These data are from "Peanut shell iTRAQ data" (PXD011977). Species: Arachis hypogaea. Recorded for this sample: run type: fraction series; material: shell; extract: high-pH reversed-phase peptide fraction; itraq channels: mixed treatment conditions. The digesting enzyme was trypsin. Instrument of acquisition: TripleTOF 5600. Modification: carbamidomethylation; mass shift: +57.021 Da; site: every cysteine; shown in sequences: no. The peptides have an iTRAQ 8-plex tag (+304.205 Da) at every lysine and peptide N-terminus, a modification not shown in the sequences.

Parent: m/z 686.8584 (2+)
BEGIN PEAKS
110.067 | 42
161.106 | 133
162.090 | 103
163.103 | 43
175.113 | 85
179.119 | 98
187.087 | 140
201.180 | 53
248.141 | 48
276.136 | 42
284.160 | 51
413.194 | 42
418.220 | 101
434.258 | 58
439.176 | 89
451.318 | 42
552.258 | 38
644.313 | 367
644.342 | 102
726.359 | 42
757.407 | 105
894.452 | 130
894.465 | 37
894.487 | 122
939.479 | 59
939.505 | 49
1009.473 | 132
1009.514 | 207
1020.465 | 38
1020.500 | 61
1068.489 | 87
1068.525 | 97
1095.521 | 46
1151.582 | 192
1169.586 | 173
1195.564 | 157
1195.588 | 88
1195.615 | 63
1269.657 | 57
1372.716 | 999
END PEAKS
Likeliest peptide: EYELEVMR
Conf.: 85%
Lower-ranked matches: another sequence or form (15%)
Modifications: only the fixed ones | Formula: C53[13C]7H97N14[15N]O19S | Precursor error: +0.8 ppm | Backbone bonds with an ion: 2 of 7 | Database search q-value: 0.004 | Observed mass: 1371.702 Da
Peak assignments: 434.258 b(1); 726.359 b(3); 1372.716 precursor